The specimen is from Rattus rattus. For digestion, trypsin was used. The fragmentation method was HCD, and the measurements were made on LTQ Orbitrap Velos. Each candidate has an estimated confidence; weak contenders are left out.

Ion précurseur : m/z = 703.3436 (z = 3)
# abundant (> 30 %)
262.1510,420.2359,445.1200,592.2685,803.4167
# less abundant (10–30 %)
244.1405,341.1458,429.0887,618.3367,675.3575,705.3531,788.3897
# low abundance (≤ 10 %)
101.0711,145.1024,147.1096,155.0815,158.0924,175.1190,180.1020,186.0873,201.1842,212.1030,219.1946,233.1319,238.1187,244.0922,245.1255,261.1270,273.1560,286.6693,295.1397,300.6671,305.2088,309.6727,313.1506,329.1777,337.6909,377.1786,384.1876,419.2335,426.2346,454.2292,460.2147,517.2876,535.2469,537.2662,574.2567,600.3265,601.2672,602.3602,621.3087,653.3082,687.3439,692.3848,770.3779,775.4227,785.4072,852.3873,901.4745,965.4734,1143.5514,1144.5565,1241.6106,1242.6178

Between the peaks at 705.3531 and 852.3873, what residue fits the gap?
Subtraction gives 147.0342, which matches the residue mass of methionine (M) with oxidation (147.0354).

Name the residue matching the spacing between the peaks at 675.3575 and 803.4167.
The gap comes to 128.0592. The residue that fits is glutamine (Q), residue mass 128.0586.

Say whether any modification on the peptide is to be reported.
Yes, as follows: an iTRAQ 8-plex tag on the N-terminus and oxidation on M11.

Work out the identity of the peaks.
175.1190,y1
262.1510,y2
377.1786,y3
535.2469,y5
592.2685,y6
705.3531,y7
852.3873,y8
965.4734,y9
653.3082,y13++
420.2359,b1
517.2876,b2
618.3367,b3
675.3575,b4
803.4167,b5
1143.5514,b9
158.0924,y1-NH3
244.1405,y2-H2O
245.1255,y2-NH3
460.2147,y4-H2O
574.2567,y6-H2O
687.3439,y7-H2O
788.3897,y8-CH4SO
901.4745,y9-CH4SO
1144.5565,y12-CH4SO
1241.6106,y13-CH4SO
621.3087,y13-CH4SO++
600.3265,b3-H2O
785.4072,b5-H2O
775.4227,a5
155.0815,int. PG
186.0873,int. GQ
212.1030,int. PGG
233.1319,int. LM[Oxidation]-CO
244.0922,int. GGE
261.1270,int. LM[Oxidation]
329.1777,int. LGGT
341.1458,int. PGGE
384.1876,int. PTGQ
454.2292,int. PGGEL
601.2672,int. PGGELM[Oxidation]
101.0711,Q immonium
305.2088,tag ion
1242.6178,y13-CH4SO 13C

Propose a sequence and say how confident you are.
[iTRAQ8plex]-DPTGQPGGELM[Oxidation]LGGTDSR - firm